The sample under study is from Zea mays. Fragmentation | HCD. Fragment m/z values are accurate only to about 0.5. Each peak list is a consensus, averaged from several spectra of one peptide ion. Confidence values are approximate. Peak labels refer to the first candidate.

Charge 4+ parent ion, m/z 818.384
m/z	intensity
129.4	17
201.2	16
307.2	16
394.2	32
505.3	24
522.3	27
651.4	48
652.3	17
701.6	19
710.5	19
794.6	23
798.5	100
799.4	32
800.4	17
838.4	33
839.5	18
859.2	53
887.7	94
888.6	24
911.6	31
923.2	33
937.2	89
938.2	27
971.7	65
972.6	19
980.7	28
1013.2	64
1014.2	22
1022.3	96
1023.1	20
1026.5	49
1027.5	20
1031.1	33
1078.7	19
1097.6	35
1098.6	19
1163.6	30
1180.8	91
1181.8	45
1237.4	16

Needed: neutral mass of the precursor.
The neutral mass is 3269.507 Da, from (m/z − 1.00728) × 4.

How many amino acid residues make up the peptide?
It contains 27 residues.

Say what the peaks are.
307.2 y(2) +C[Carbamidomethyl]K | 394.2 y(3) +S | 522.3 y(4) +Q | 651.4 y(5) +E | 798.5 y(6) +F | 911.6 y(7) +L | 1026.5 y(8) +D | 1097.6 y(9) +A | 710.5 b(5) | 838.4 b(6) +Q | 1163.6 b(9) +PVE | 701.6 b(11)++ +TH | 794.6 b(12)++ +W | 859.2 b(13)++ +E | 887.7 b(14)++ +G | 937.2 b(15)++ +V | 980.7 b(16)++ +S | 1031.1 b(17)++ +T | 1180.8 b(20)++ +LAD | 1237.4 b(21)++ +L | 505.3 y(4)-NH3 | 971.7 b(16)-H2O++ | 1022.3 b(17)-H2O++ | 1078.7 b(18)-H2O++ | 652.3 y(5) isotope | 799.4 y(6) isotope | 839.5 b(6) isotope | 1027.5 y(8) isotope | 1098.6 y(9) isotope

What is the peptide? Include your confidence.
{"NYRFEQPVETHWEGVSTLADLFEQSC[Carbamidomethyl]K": 0.99}

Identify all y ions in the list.
y2, y3, y4, y5, y6, y7, y8 and y9.